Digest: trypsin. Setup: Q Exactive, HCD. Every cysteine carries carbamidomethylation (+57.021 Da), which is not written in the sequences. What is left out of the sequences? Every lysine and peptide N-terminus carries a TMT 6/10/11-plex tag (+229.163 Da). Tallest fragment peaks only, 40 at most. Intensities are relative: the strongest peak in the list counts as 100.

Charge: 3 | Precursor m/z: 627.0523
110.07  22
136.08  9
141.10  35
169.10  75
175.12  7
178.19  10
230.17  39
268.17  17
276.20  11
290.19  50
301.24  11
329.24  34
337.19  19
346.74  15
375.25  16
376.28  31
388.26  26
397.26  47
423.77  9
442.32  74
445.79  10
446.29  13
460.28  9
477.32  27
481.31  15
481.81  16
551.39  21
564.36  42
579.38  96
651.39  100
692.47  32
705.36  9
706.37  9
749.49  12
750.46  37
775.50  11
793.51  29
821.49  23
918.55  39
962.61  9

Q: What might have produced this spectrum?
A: VLHLTPAPAVSSTK, probability 0.99

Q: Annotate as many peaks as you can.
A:
| m/z | ion |
|---|---|
| 110.07 | Imm-H |
| 141.10 | int(PA-CO) |
| 169.10 | int(PA) |
| 230.17 | cleaved tag |
| 268.17 | int(PAV) |
| 290.19 | b3++ |
| 301.24 | a1 |
| 329.24 | b1 |
| 337.19 | int(PAPA) |
| 346.74 | b4++ |
| 376.28 | y1 |
| 388.26 | b5-H2O++ |
| 397.26 | b5++ |
| 442.32 | b2 |
| 445.79 | b6++ |
| 477.32 | y2 |
| 481.31 | b7++ |
| 481.81 | b7++ M+1 |
| 551.39 | a3 |
| 564.36 | y3 |
| 579.38 | b3 |
| 651.39 | y4 |
| 692.47 | b4 |
| 750.46 | y5 |
| 775.50 | b5-H2O |
| 793.51 | b5 |
| 821.49 | y6 |
| 918.55 | y7 |

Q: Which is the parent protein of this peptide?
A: Perilipin-1 (PLIN1, O60240), residues 364 to 377.

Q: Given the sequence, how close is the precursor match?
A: From the calculated m/z, 627.0521, an error of +0.3 ppm follows.

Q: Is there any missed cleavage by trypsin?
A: None.